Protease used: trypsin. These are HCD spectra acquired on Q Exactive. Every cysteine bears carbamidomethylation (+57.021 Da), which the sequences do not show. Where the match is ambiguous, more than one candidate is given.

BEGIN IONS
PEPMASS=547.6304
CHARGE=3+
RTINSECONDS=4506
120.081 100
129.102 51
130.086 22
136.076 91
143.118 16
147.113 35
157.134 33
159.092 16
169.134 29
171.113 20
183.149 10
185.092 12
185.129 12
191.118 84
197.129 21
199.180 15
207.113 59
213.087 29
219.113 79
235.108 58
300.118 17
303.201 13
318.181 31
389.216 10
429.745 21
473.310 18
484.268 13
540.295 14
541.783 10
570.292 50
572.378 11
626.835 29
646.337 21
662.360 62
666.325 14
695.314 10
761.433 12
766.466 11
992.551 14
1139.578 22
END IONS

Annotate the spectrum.
147.11 is y1 +K, 303.20 is y3 +GV, 473.31 is y5 +GL, 572.38 is y6 +V, 766.47 is y8 +GH, 484.27 is y10^2+ +SN, 541.78 is y11^2+ +D, 1139.58 is y12 +G, 570.29 is y12^2+, 626.84 is y13^2+ +I, 662.36 is y14^2+ +A, 219.11 is b2 +AF, 318.18 is b3 +V, 389.22 is b4 +A, 129.10 is y1-18, 130.09 is y1-17, 191.12 is a2, 143.12 is int VA-28, 157.13 is int AI-28, 171.11 is int VA, 185.13 is int AI, 120.08 is immonium F

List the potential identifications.
#1 AFVAIGDSNGHVGLGVK (99%)

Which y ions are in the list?
y1, y3, y5, y6, y8, y10, y11, y12, y13 and y14.

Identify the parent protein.
Small ribosomal subunit protein uS5 (NEMVEDRAFT_v1g178799, A7RJJ7), residues 110 to 126.